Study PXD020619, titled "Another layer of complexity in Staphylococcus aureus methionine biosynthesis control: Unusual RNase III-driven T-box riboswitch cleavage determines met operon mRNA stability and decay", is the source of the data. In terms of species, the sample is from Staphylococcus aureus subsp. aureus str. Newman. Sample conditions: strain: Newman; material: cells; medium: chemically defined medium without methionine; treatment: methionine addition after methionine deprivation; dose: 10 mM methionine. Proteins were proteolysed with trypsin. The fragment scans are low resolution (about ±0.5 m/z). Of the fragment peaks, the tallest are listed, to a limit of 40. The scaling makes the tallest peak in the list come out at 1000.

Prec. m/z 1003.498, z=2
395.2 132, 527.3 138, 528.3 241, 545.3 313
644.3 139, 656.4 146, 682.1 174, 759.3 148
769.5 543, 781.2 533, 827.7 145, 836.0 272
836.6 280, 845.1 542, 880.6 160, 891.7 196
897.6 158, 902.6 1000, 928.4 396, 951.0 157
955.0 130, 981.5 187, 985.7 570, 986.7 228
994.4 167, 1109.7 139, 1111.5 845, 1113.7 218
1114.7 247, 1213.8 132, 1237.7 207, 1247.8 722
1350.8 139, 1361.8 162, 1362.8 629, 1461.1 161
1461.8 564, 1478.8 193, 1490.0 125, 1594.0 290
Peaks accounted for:
- 528.3: y4
- 656.4: y5 +Q
- 769.5: y6 +L
- 897.6: y7 +Q
- 1111.5: y9 +LT
- 1247.8: y10 +K[+8.0142]
- 1362.8: y11 +D
- 682.1: y11(2+)
- 1461.8: y12 +V
- 781.2: y13(2+) +V
- 845.1: y14(2+) +Q
- 902.6: y15(2+) +D
- 545.3: b5
- 644.3: b6 +V
- 759.3: b7 +D
- 1109.7: b10 +K[+8.0142]LT
- 1237.7: b11 +Q
- 1350.8: b12 +L
- 1478.8: b13 +Q
- 395.2: y3-18
- 981.5: y8-17
- 836.0: y14-18(2+)
- 951.0: y16-18(2+)
- 527.3: b5-18
- 994.4: prec-18(2+)
Likeliest peptide: SDDQVVDK[+8.0142]LTQLQDEEK[+8.0142], probability 0.99
Modifications: a heavy SILAC label on K8 and a heavy SILAC label on K17
Share of listed intensity explained: 71%
Bond coverage: 11 of 16
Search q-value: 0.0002
Organism: Staphylococcus aureus
Residues the ladder does not order: S1-D2, L9-T10, D14-K17